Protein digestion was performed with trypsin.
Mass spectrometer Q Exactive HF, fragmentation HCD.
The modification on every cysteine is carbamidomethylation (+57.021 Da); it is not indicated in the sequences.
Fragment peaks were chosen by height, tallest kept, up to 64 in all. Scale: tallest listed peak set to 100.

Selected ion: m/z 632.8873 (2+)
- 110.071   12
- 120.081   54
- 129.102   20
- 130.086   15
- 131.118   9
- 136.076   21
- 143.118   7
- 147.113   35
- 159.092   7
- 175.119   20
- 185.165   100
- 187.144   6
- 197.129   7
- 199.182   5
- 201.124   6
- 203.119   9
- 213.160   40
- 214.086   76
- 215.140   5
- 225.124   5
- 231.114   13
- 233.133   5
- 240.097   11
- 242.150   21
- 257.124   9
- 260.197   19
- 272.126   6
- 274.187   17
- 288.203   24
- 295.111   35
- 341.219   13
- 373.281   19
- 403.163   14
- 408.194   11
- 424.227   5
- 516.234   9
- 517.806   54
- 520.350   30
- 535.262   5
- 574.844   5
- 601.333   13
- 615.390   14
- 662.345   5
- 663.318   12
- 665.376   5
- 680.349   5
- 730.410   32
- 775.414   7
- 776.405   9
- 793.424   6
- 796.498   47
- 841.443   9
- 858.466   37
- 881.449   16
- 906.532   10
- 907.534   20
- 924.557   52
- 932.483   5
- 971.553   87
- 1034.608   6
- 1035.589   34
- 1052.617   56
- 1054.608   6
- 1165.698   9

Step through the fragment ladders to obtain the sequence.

Precursor (2+) at m/z 632.8873: neutral mass 1263.760 Da.

y ladder as read from the C-terminus, with water plus a proton (19.018) as the base:
y1 147.113: +128.095 = K
y2 260.197: +113.084 = L/I
y3 373.281: +113.084 = L/I
y4 520.350: +147.069 = F
y6 796.498: +276.148 = a gap that could be L/I + Y
y7 924.557: +128.059 = Q
y8 1052.617: +128.060 = Q
y9 1165.698: +113.081 = L/I
Step from the last y ion to MH+: 99.07 = V

b ions: N-terminus first, starting mass one proton (1.007):
b2 213.160: +212.153 = a gap that could be L/I + V
b3 341.219: +128.059 = Q

From these steps alone: VLQQ(276.148 Da)FLLK. L stands for leucine or isoleucine, which have the same mass.

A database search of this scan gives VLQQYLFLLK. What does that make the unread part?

276.148: YL, 276.147 by calculation
The whole peptide comes to 1263.759 Da, against 1263.760 measured.

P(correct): 99%
Annotation: 120.081 imm. F | 129.102 y1-H2O | 130.086 y1-NH3 | 136.076 imm. Y | 147.113 y1 | 185.165 a2 | 213.160 b2 | 242.150 internal LQ | 257.124 internal QQ | 260.197 y2 | 341.219 b3 | 373.281 y3 | 520.350 y4 | 574.844 y9-NH3 2+ | 796.498 y6 | 907.534 y7-NH3 | 924.557 y7 | 1035.589 y8-NH3 | 1052.617 y8 | 1165.698 y9